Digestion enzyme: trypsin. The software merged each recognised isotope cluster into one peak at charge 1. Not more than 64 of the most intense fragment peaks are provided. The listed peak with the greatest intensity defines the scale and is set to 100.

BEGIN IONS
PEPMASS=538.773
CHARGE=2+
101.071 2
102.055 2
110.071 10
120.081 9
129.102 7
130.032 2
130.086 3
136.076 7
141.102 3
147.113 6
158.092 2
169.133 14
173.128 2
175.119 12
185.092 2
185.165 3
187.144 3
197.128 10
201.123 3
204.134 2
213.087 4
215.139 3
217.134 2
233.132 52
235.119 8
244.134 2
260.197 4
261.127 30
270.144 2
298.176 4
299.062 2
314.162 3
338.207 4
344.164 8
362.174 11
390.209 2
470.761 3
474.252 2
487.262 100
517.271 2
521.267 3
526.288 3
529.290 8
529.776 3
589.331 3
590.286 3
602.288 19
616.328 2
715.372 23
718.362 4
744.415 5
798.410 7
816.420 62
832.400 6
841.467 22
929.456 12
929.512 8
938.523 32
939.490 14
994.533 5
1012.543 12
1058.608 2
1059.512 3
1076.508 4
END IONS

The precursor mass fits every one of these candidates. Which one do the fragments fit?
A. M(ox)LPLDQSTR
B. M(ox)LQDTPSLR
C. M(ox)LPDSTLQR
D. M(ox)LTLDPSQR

(D)
Ion types: b and y; matched: 4 for A, 4 for B, 4 for C and 11 for D.

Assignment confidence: almost certain, 99%
Fragment matches: 487.26 [y4] | 816.42 [y7] | 233.13 [a2] | 261.13 [b2] | 715.37 [y6] | 602.29 [y5] | 175.12 [y1] | 362.17 [b3] | 197.13 [b2-CH4SO] | 929.51 [y8] | 344.16 [b3-H2O] | 798.41 [y7-H2O] | 298.18 [b3-CH4SO] | 213.09 [internal-DP] | 526.29 [b5-CH4SO] | 590.29 [b5] | 187.14 [internal-LT-CO] | 215.14 [internal-LT] | 244.13 [y4++] | 185.09 [internal-PS] | 101.07 [imm. Q] | 390.21 [y3] | 158.09 [y1-NH3]